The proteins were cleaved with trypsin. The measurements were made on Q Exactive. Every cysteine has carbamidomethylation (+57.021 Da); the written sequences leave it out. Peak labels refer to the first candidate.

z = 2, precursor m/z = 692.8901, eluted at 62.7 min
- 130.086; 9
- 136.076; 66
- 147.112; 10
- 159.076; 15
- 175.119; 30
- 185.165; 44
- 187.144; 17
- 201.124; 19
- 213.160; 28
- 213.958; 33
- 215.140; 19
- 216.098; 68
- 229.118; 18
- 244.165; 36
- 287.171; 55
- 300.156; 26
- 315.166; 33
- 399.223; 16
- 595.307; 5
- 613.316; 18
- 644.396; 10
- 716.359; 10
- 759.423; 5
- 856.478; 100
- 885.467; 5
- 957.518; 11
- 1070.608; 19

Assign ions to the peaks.
147.11: y1; 244.17: y2; 644.40: y6; 759.42: y7; 856.48: y8; 957.52: y9; 1070.61: y10; 159.08: b2; 216.10: b3; 315.17: b4; 130.09: y1-NH3; 287.17: a4; 185.17: VL-CO internal; 187.14: LT-CO internal; 201.12: VT internal; 213.16: VL internal; 215.14: LT internal; 613.32: PDSVTL internal

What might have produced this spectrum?
1) TGGVLTPDSVTLPK (99%)